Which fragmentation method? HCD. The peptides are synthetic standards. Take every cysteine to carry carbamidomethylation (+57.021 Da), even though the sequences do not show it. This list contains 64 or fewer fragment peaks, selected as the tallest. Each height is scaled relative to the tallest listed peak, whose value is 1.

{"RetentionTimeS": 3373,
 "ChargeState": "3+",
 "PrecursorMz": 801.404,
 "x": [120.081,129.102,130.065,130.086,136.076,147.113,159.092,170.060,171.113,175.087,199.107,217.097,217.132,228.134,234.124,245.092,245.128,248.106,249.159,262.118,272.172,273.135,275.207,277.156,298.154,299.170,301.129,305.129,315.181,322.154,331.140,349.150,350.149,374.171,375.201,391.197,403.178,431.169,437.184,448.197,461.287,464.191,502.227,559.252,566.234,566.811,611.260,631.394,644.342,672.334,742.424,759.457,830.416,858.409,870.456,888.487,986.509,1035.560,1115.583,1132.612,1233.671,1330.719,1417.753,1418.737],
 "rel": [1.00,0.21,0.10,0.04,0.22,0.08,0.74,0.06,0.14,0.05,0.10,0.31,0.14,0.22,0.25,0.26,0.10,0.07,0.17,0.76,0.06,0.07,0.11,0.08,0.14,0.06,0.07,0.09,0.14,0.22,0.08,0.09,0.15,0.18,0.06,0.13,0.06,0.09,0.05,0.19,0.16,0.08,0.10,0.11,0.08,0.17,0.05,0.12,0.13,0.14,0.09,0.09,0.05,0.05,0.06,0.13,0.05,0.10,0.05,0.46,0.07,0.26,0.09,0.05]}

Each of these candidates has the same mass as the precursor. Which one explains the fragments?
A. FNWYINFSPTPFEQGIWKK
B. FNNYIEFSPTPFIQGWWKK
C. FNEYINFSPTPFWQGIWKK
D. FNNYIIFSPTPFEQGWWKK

Option A. Looking at matched b and y ions, we get 15 for A, 4 for B, 6 for C and 4 for D.

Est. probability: 0.99
Annotated peaks: 120.08 -> Imm-F; 129.10 -> y1-H2O; 130.09 -> y1-NH3; 136.08 -> Imm-Y; 147.11 -> y1; 159.09 -> Imm-W; 171.11 -> GI internal; 199.11 -> PT internal; 217.13 -> PF-CO internal; 228.13 -> IN internal; 234.12 -> a2; 245.09 -> b2-NH3; 245.13 -> PF internal; 249.16 -> YI-CO internal; 262.12 -> b2; 273.14 -> NW-CO internal; 275.21 -> y2; 277.16 -> YI internal; 299.17 -> QGI internal; 301.13 -> NW internal; 315.18 -> WK internal; 322.15 -> WY-CO internal; 331.14 -> NFS-H2O internal; 349.15 -> NFS internal; 350.15 -> WY internal; 374.17 -> PFE internal; 375.20 -> INF internal; 391.20 -> YIN internal; 431.17 -> b3-NH3; 448.20 -> b3; 461.29 -> y3; 464.19 -> NWY internal; 502.23 -> PFEQ internal; 559.25 -> PFEQG internal; 566.81 -> y9 2+; 611.26 -> b4; 631.39 -> y5; 672.33 -> PFEQGI internal; 742.42 -> y6-NH3; 759.46 -> y6; 888.49 -> y7; 1035.56 -> y8; 1115.58 -> y9-NH3; 1132.61 -> y9; 1233.67 -> y10; 1330.72 -> y11; 1417.75 -> y12